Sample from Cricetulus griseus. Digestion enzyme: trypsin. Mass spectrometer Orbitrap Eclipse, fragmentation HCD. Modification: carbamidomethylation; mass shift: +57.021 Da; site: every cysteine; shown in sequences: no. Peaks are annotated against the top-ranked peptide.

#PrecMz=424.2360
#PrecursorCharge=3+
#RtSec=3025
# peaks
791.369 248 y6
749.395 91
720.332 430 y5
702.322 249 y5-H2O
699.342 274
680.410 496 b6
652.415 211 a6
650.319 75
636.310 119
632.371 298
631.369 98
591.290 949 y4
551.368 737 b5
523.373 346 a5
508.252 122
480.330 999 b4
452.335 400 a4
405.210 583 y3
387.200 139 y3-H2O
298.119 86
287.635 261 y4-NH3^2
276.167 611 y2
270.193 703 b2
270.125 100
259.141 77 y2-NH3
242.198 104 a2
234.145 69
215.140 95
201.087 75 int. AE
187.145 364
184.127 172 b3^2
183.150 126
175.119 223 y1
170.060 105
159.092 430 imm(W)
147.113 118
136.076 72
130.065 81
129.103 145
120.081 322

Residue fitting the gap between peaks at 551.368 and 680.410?
For a gap of 129.042, the match is glutamate (E), with residue mass 129.043.

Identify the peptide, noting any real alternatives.
RIPLAEWETR (prob. 99%)

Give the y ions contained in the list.
y1, y2, y3, y4, y5 and y6.

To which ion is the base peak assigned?
m/z 480.330 corresponds to b4, i.e. the first 4 residues (RIPL), charge 1+.

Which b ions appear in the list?
b2, b3, b4, b5 and b6.